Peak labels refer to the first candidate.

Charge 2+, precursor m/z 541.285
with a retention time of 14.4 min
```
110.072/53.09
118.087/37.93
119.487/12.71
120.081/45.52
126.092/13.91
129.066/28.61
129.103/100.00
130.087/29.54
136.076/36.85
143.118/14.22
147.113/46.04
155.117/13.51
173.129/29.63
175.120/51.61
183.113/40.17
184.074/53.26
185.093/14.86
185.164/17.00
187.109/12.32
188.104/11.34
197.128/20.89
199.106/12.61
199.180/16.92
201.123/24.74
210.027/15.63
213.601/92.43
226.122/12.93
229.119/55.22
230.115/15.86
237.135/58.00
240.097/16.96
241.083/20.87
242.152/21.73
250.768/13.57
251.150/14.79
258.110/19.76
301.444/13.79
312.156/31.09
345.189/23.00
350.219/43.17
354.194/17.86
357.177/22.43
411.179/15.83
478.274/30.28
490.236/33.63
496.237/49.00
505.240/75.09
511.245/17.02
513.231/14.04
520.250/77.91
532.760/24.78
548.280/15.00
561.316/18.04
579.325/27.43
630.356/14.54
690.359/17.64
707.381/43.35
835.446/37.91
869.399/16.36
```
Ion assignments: 118.087 y1 +V; 237.135 b2 +VH; 350.219 b3 +L; 478.274 b4 +Q; 579.325 b5 +T; 707.381 b6 +Q; 354.194 b6++; 835.446 b7 +Q; 229.119 y2-H2O; 357.177 y3-H2O; 561.316 b5-H2O; 690.359 b6-NH3; 345.189 b6-H2O++; 110.072 immonium H
ID: VHLQTQQEV, 99%
Molecular formula: C46H76N14O16
Intensity explained: 27%
Backbone bonds with an ion: 7 of 8
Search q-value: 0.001
Precursor neutral mass: 1080.555 Da

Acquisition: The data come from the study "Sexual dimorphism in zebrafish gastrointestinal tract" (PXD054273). The origin of the sample is Danio rerio. Enzyme used for proteolysis: trypsin. Instrument used: Q Exactive HF. Fragmentation used: HCD.